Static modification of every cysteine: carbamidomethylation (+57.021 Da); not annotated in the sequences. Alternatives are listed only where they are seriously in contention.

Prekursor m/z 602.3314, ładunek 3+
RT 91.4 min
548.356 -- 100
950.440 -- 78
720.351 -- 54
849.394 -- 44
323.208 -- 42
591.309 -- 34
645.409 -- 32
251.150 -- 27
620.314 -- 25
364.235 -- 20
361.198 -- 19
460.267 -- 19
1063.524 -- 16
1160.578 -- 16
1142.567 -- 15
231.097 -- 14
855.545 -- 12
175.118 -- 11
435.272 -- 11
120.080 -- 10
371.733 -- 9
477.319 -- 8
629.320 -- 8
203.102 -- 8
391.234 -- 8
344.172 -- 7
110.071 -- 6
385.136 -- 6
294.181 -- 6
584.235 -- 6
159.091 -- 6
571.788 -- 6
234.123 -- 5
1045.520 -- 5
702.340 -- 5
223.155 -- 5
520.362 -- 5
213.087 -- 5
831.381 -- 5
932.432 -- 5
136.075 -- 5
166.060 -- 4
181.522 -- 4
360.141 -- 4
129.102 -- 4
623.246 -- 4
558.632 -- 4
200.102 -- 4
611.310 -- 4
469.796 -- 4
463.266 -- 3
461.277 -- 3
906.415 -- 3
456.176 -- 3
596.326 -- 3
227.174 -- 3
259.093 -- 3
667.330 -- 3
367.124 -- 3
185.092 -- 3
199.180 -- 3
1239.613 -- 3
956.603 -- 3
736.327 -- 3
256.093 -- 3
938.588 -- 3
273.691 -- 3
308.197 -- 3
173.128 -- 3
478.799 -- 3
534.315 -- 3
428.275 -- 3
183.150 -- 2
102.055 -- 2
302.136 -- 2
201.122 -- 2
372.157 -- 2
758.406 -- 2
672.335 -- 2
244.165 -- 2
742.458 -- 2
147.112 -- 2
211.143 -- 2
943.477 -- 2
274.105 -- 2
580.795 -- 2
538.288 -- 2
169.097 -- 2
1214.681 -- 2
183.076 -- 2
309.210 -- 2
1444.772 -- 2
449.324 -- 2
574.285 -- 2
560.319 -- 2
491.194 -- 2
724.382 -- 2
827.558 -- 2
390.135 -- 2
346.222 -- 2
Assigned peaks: 175.118 -> y1, 361.198 -> y2, 460.267 -> y3, 591.309 -> y4, 720.351 -> y5, 849.394 -> y6, 950.440 -> y7, 1063.524 -> y8, 1160.578 -> y9, 580.795 -> y9++, 629.320 -> y10++, 251.150 -> b2, 364.235 -> b3, 477.319 -> b4, 548.356 -> b5, 645.409 -> b6, 323.208 -> b6++, 742.458 -> b7, 371.733 -> b7++, 855.545 -> b8, 428.275 -> b8++, 478.799 -> b9++, 1214.681 -> b11, 344.172 -> y2-NH3, 574.285 -> y4-NH3, 702.340 -> y5-H2O, 831.381 -> y6-H2O, 932.432 -> y7-H2O, 1045.520 -> y8-H2O, 1142.567 -> y9-H2O, 571.788 -> y9-H2O++, 1239.613 -> y10-H2O, 620.314 -> y10-H2O++, 346.222 -> b3-H2O, 938.588 -> b9-H2O, 469.796 -> b9-H2O++, 534.315 -> b10-H2O++, 223.155 -> a2, 449.324 -> a4, 520.362 -> a5, 596.326 -> p-H2O+++, 169.097 -> int AP, 183.150 -> int PL-CO, 199.180 -> int LI-CO, 203.102 -> int TE-CO, 211.143 -> int PL, 213.087 -> int TE-H2O, 227.174 -> int LI, 231.097 -> int TE, 259.093 -> int EE, 308.197 -> int PPL, 360.141 -> int TEE, 390.135 -> int EEM, 435.272 -> int HLIA, 538.288 -> int PPLTE, 667.330 -> int PPLTEE, 102.055 -> immonium E, 110.071 -> immonium H, 159.091 -> immonium W
Call: LHLIAPPLTEEMVWR
How sure: 99%
Alternative assignments: nothing close
Modified residues: none; Mass error: +1.0 ppm; Explained intensity: 84%; Bonds covered: 13 of 14; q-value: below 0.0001; Protein match: Transcription elongation factor SPT6 (SPT6, S8ESH5); Taxon: Toxoplasma gondii; Measured neutral mass: 1803.972 Da

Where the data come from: Source species: Toxoplasma gondii ME49. Experimental condition: strain: ME49; extract: in-gel tryptic digest. Cleaved with trypsin. Instrument of acquisition: Orbitrap Eclipse.